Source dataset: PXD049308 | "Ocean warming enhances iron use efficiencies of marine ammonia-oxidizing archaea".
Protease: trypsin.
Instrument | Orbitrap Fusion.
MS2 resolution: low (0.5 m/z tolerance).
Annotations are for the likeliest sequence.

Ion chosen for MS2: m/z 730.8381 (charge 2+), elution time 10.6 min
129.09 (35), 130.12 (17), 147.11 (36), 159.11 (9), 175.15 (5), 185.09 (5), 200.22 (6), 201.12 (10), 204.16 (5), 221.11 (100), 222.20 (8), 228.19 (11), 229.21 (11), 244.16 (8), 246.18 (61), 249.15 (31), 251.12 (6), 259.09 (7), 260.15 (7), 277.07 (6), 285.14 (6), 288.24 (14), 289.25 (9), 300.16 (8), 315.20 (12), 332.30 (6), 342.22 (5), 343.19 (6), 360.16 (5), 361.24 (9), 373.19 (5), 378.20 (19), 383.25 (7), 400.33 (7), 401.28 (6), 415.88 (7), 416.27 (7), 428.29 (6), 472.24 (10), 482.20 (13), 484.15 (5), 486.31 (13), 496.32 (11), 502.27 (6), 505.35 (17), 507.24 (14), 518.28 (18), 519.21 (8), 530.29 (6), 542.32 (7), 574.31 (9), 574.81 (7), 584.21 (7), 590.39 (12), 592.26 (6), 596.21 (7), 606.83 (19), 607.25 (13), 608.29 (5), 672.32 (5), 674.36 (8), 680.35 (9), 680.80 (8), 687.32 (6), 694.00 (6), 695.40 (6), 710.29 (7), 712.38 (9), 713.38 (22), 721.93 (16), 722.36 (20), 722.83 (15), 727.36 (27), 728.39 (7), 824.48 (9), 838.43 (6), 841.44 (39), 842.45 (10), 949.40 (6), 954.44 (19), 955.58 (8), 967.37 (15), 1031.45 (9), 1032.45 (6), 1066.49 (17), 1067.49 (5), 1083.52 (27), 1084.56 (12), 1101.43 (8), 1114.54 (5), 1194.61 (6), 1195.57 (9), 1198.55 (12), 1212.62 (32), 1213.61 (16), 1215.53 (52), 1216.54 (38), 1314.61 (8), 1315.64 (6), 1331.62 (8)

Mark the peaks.
129.09 -> y1-H2O, 147.11 -> y1, 221.11 -> a2, 228.19 -> y2-H2O, 229.21 -> y2-NH3, 246.18 -> y2, 249.15 -> b2, 343.19 -> y3-H2O, 360.16 -> b3-H2O, 361.24 -> y3, 378.20 -> b3, 507.24 -> b4, 590.39 -> y5, 592.26 -> a5, 606.83 -> y10++, 680.35 -> y11++, 710.29 -> y6-NH3, 721.93 -> precursor-H2O++, 727.36 -> y6, 728.39 -> y6 M+1, 841.44 -> y7, 842.45 -> y7 M+1, 954.44 -> y8, 955.58 -> y8 M+1, 967.37 -> b8-H2O, 1066.49 -> y9-NH3, 1067.49 -> y9-NH3 M+1, 1083.52 -> y9, 1084.56 -> y9 M+1, 1194.61 -> y10-H2O, 1195.57 -> y10-NH3, 1198.55 -> b10-NH3, 1212.62 -> y10, 1213.61 -> y10 M+1, 1215.53 -> b10, 1216.54 -> b10 M+1, 1314.61 -> b11, 1315.64 -> b11 M+1

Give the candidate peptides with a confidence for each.
  TFEELNHNDDVK (0.99)

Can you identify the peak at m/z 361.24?
The identity of the m/z 361.24 peak is y3: the last 3 residues (DVK), charge 1+.

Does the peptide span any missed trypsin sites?
No missed sites.